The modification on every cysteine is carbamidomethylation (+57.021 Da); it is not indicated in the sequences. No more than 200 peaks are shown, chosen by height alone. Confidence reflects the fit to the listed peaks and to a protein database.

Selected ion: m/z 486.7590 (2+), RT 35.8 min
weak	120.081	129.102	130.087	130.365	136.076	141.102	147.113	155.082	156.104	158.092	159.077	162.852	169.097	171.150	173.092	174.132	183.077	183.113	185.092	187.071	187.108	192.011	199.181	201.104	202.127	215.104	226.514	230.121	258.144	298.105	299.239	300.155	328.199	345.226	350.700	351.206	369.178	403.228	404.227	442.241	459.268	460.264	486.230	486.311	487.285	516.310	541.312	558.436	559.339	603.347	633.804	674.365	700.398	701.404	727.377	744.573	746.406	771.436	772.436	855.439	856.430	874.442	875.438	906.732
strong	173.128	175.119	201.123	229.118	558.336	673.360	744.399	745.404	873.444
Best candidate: VEADVNGLR (0.99)
Molecular formula: C40H69N13O15; Matched intensity: 74%; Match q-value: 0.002
Identified fragments: y1-17 (158.092), int. AD-28 (159.077), y1 (175.119), int. AD (187.071), int. DV-28 (187.108), a2 (201.123), a2 M+1 (202.127), int. DV (215.104), b2 (229.118), b2 M+1 (230.121), b3 (300.155), y3-17 (328.199), y3 (345.226), y4-17 (442.241), y4 (459.268), y5-17 (541.312), y5 (558.336), y5 M+1 (559.339), y6 (673.360), y6 M+1 (674.365), y7-17 (727.377), y7 (744.399), y7 M+1 (745.404), y7 M+2 (746.406), y8-18 (855.439), y8 (873.444), y8 M+1 (874.442), y8 M+2 (875.438)

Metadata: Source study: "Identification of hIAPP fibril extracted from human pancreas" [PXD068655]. Sample source (organism): Homo sapiens. Proteins were digested with trypsin. The fragmentation method was HCD, and the measurements were made on Q Exactive.